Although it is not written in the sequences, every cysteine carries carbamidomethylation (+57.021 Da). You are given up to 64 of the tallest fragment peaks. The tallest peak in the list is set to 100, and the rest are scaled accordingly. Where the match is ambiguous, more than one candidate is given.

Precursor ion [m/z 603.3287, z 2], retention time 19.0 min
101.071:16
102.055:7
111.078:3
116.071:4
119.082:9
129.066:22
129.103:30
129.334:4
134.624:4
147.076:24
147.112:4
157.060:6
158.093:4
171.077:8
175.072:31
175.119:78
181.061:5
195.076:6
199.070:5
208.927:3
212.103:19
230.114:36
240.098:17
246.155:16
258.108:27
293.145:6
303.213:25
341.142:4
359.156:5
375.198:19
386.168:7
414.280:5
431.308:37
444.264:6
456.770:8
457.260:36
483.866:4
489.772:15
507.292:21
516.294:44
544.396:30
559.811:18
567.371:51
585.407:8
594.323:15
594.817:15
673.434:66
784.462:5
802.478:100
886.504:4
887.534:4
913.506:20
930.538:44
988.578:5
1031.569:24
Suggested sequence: SSTQEEIKKR (confidence 99%)
Theoretical neutral mass: 1204.6412 Da; Intensity explained: 75%; Bond coverage: 9 of 9; From protein: Cofilin-2 (CFL2, Q9Y281); Residues: 23-32; Precursor neutral mass: 1204.643 Da; Order taken from the database: none
Marked peaks: y6 at 802.478 | y1 at 175.119 | y5 at 673.434 | y7 at 930.538 | y8++ at 516.294 | y3 at 431.308 | int. TQ at 230.114 | y7-NH3++ at 457.260 | b2 at 175.072 | y4 at 544.396 | b3-H2O at 258.108 | y2 at 303.213 | a2 at 147.076 | y8 at 1031.569 | y8-H2O++ at 507.292 | y7-NH3 at 913.506 | int. TQ-H2O at 212.103 | y9++ at 559.811 | Imm-Q at 101.071 | precursor-NH3++ at 594.817 | precursor-H2O++ at 594.323 | y7-H2O++ at 456.770 | Imm-E at 102.055 | b4-H2O at 386.168 | b2-H2O at 157.060 | y3-NH3 at 414.280 | int. TQE at 359.156 | y6-H2O at 784.462 | int. TQE-H2O at 341.142 | y1-NH3 at 158.093

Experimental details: The sample under study is from Homo sapiens. The sample: run type: fraction series; material: kidney cortex biopsy, pooled; fraction: gel slice 21. Digestion enzyme: trypsin. Source instrument: Q Exactive HF.